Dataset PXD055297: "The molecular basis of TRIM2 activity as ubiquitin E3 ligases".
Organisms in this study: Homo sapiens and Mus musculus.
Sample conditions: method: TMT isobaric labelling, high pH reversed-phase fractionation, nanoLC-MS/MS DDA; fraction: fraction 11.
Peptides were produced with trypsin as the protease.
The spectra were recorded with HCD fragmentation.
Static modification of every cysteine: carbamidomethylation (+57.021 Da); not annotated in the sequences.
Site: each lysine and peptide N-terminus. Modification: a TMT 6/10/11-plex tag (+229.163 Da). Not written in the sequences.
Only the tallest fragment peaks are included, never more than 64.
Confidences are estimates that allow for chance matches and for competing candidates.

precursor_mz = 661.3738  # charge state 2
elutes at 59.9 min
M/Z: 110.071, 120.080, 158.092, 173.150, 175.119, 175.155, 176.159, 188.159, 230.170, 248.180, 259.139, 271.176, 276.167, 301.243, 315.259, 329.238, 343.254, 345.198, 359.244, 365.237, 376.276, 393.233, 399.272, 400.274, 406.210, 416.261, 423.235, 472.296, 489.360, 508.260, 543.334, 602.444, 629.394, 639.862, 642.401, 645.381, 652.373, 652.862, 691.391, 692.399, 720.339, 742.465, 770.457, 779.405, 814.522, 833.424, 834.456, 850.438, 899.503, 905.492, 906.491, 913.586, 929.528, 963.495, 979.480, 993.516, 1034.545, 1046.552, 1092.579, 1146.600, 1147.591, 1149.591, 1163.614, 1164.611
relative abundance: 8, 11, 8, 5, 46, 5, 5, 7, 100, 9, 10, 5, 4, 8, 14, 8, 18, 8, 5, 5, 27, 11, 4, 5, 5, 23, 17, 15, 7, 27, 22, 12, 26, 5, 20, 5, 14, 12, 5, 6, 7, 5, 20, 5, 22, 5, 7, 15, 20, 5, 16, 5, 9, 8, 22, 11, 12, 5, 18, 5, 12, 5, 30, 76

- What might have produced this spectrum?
  IEAVQEFTR
Match confidence: good

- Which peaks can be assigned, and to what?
    120.08 immonium F
  158.09 y1-NH3
  175.12 y1
  230.17 intact tag
  259.14 y2-NH3
  276.17 y2
  315.26 a1
  343.25 b1
  406.21 y3-NH3
  423.24 y3
  472.30 b2
  543.33 b3
  642.40 b4
  652.86 prec-NH3 2+
  742.47 a5
  770.46 b5
  779.41 y6
  850.44 y7
  899.50 b6
  979.48 y8

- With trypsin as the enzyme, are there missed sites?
  None present.

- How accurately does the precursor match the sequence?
  Against the calculated m/z of 661.3693, the error is +6.8 ppm.